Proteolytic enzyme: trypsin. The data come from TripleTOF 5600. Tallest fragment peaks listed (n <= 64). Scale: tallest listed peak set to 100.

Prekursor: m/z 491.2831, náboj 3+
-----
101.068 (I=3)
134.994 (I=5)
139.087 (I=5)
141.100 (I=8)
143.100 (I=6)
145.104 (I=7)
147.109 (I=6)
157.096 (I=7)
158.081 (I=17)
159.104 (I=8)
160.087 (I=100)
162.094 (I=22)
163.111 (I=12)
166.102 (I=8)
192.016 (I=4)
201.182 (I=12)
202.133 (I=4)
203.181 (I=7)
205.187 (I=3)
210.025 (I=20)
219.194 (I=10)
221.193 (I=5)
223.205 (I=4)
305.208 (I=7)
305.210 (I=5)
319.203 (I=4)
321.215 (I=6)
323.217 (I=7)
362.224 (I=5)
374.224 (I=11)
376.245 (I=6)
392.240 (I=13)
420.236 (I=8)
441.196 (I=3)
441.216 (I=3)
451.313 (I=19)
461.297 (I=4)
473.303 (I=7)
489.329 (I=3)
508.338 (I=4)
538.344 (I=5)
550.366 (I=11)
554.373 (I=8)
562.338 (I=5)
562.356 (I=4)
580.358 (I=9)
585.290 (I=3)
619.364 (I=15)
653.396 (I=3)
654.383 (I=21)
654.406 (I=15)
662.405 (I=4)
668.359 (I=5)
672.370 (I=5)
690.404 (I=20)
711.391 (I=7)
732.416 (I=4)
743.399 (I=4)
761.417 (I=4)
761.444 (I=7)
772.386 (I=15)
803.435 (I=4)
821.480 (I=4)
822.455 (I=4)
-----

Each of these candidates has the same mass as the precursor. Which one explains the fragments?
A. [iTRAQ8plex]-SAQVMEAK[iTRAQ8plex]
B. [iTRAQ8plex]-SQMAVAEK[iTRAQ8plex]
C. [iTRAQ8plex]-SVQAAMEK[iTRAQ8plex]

Answer: C

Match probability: 0.99
Assigned peaks: imm(Q) (101.068) | tag ion (305.210) | b1 (392.240) | y1 (451.313) | b2-H2O (473.303) | y2-H2O (562.356) | y2 (580.358) | b3 (619.364) | a4 (662.405) | b4 (690.404) | y3 (711.391) | b5 (761.444)